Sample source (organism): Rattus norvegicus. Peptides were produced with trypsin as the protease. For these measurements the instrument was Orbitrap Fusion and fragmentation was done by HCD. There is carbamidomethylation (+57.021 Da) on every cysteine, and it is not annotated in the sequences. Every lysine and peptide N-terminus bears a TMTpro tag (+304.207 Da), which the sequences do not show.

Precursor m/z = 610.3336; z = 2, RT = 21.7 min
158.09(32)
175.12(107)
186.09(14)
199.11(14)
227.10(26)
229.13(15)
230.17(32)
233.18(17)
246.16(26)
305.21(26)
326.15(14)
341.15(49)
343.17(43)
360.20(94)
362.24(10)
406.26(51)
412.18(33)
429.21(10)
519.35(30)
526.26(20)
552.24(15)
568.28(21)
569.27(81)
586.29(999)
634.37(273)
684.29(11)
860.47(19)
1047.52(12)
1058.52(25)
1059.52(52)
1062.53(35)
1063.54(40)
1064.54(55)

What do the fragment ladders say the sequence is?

The precursor, m/z 610.3336 with charge state 2+, has neutral mass 1218.653 Da.

Here is the y series, read from the C-terminus and starting from water plus a proton (19.018):
y1 175.12: +156.10 = R
y2 246.16: +71.04 = A
y3 360.20: +114.04 = N
y5 586.29: +226.09 = a gap consistent with E + P
Whole peptide (MH+) minus the last y ion: 633.37 = residues not identified by this step

b ions: N-terminus first, starting mass one proton (1.007):
b1 406.26: +405.25 = T with the terminal +304.21
b2 519.35: +113.09 = L/I
b3 634.37: +115.02 = D
b5 860.47: +226.10 = a gap consistent with E + P
What is left from the last b ion to MH+ less water: 341.18 = residues not identified by this step

Putting the steps together: TLD<gap 226.10>NAR. This is not a full sequence. Read L as L or I.

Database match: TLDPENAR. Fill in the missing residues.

PE weighs 226.095, for the gap of 226.10.
The whole peptide comes to 1218.653 Da, against 1218.653 measured.

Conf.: very strong
Interpreted peaks: 175.12 -> y1 | 246.16 -> y2 | 360.20 -> y3 | 586.29 -> y5 | 406.26 -> b1 | 519.35 -> b2 | 634.37 -> b3 | 860.47 -> b5 | 158.09 -> y1-NH3 | 229.13 -> y2-NH3 | 343.17 -> y3-NH3 | 568.28 -> y5-H2O | 569.27 -> y5-NH3 | 684.29 -> y6-NH3 | 186.09 -> internal-NA | 199.11 -> internal-PE-CO | 227.10 -> internal-PE | 341.15 -> internal-PEN | 412.18 -> internal-PENA | 305.21 -> cleaved tag